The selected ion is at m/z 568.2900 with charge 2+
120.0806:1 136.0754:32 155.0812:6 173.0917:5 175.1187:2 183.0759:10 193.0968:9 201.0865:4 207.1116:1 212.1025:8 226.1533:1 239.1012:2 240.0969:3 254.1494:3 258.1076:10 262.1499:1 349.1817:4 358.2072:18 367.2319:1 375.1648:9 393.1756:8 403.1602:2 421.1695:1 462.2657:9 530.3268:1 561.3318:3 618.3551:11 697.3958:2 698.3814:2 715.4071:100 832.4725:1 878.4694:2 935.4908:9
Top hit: EAGYPGVLSSR 0.99
Modified residues: none
Elemental formula: C49H78N14O17
Backbone bonds with an ion: 9 of 10
Protein: Retinaldehyde-binding protein 1 (RLBP1, P12271)
Residues whose order the peaks leave open: E1-A2
Peak labels:
120.0806 1 n/a
136.0754 32 imm Y
155.0812 6 int PG
173.0917 5 a2+
175.1187 2 y1+
183.0759 10 b2-H2O+
193.0968 9 n/a
201.0865 4 b2+
207.1116 1 n/a
212.1025 8 n/a
226.1533 1 n/a
239.1012 2 n/a
240.0969 3 b3-H2O+
254.1494 3 int PGV
258.1076 10 b3+
262.1499 1 y2+
349.1817 4 y3+
358.2072 18 y7++
367.2319 1 int PGVL
375.1648 9 int GYPG
393.1756 8 a4+
403.1602 2 b4-H2O+
421.1695 1 b4+
462.2657 9 y4+
530.3268 1 n/a
561.3318 3 y5+
618.3551 11 y6+
697.3958 2 y7-H2O+
698.3814 2 y7-NH3+
715.4071 100 y7+
832.4725 1 n/a
878.4694 2 y8+
935.4908 9 y9+

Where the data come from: This sample is of Homo sapiens origin. The experiment used HCD for fragmentation.